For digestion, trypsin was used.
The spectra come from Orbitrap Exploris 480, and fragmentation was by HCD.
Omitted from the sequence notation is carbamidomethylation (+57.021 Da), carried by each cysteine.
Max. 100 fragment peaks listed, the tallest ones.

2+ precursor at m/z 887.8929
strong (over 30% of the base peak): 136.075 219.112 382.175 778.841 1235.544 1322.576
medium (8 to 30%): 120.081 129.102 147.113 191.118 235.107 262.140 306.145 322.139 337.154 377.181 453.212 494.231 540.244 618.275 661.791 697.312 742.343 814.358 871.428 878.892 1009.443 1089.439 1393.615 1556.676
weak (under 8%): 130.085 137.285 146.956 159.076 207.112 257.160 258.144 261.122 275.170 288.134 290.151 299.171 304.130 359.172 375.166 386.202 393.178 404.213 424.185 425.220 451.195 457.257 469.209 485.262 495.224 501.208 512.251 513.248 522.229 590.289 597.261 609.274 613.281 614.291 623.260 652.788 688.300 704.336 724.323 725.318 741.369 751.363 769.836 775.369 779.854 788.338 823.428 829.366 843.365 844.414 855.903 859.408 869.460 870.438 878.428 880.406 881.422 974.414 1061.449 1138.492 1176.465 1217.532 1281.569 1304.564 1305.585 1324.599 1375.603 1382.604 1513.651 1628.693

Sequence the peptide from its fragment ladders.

The neutral mass is 1773.771 Da for the 2+ precursor at m/z 887.8929.

y series from the C-terminal end, starting value H2O + H+ (19.018):
y1 147.113: +128.095 = K
y2 262.140: +115.027 = D
y3 393.178: +131.038 = M
y4 494.231: +101.053 = T
y6 751.363: +257.132 = perhaps A + W, or E + K, or R + T (order unknown)
y7 880.406: +129.043 = E
y8 1009.443: +129.037 = E
y9 1138.492: +129.049 = E
y10 1235.544: +97.052 = P
y11 1322.576: +87.032 = S
y12 1393.615: +71.039 = A
y13 1556.676: +163.061 = Y
End of the y ladder to MH+: 218.10 = perhaps A + F (order unknown)

From the N-terminus, the b series, with one proton (1.007) as its origin:
b2 219.112: +218.105 = perhaps A + F (order unknown)
b3 382.175: +163.063 = Y
b4 453.212: +71.037 = A
b5 540.244: +87.032 = S
b? 1281.569: +741.325 = residues left unassigned
b? 1382.604: +101.035 = T
b? 1513.651: +131.047 = M
From the end of the b ladder to the whole peptide (MH+, less water): 243.12 = perhaps D + K, or G + W, or R + S (order unknown)

Reading, N- to C-terminus: <218.105>YASPEEE<257.132>TMDK (unresolved stretches are given as masses).

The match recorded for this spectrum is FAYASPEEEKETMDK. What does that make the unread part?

- FA: calculated 218.106, observed 218.105
- KE: calculated 257.138, observed 257.132
Total: 1773.777 Da calculated, 1773.771 Da from the precursor.

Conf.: secure
Peak labels:
immonium F: 120.08
y1-H2O: 129.10
y1-NH3: 130.09
immonium Y: 136.08
y1: 147.11
int AS: 159.08
a2: 191.12
int AY-CO: 207.11
b2: 219.11
int AY: 235.11
int EK: 258.14
y2: 262.14
int YAS-H2O: 304.13
int AYA: 306.15
int YAS: 322.14
y3-H2O: 375.17
b3: 382.18
y3: 393.18
a4: 425.22
b4: 453.21
y4: 494.23
a5: 512.25
b5-H2O: 522.23
b5: 540.24
y10-H2O^2+: 609.27
int PEEEK: 613.28
y10^2+: 618.28
y11-H2O^2+: 652.79
y11^2+: 661.79
y12-H2O^2+: 688.30
y12^2+: 697.31
y6: 751.36
y13-H2O^2+: 769.84
y13^2+: 778.84
y14^2+: 814.36
precursor-H2O^2+: 878.89
y7: 880.41
y8: 1009.44
y9: 1138.49
y10-H2O: 1217.53
y10: 1235.54
b11: 1281.57
y11-H2O: 1304.56
y11: 1322.58
y12-H2O: 1375.60
b12: 1382.60
y12: 1393.62
b13: 1513.65
y13: 1556.68